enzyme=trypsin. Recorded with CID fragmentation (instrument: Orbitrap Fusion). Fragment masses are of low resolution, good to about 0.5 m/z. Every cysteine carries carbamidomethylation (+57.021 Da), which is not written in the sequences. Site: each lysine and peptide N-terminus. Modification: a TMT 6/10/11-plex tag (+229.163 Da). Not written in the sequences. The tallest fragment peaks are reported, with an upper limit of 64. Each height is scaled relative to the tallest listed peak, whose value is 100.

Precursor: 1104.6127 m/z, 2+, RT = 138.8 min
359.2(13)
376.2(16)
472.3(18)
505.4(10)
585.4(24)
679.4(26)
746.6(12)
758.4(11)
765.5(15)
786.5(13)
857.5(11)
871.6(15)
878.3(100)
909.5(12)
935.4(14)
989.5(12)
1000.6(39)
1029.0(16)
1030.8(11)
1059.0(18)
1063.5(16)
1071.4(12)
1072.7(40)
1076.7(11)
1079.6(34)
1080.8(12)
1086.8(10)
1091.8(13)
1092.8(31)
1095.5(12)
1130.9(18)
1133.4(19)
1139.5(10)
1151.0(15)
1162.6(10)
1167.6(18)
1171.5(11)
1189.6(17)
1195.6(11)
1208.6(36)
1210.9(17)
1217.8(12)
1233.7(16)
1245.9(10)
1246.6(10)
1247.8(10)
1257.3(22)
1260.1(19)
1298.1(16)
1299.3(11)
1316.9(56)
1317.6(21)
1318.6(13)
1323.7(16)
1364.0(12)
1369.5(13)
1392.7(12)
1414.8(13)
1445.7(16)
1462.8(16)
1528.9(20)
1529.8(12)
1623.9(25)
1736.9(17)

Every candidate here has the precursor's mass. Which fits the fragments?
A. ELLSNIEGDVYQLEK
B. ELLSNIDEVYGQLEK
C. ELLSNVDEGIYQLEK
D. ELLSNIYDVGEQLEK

Candidate C, ELLSNVDEGIYQLEK. Matched fragment ions of the b and y series: 13 for A, 10 for B, 16 for C and 10 for D.

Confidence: 99%
Peak annotations: {"376.2": "y1", "505.4": "y2", "746.6": "y4", "909.5": "y5", "1079.6": "y7", "1208.6": "y8", "1323.7": "y9", "1623.9": "y12", "1736.9": "y13", "359.2": "b1", "472.3": "b2", "585.4": "b3", "786.5": "b5", "1000.6": "b7", "1462.8": "b11", "1445.7": "b11-17", "758.4": "a5", "857.5": "a6", "1095.5": "prec-18^2"}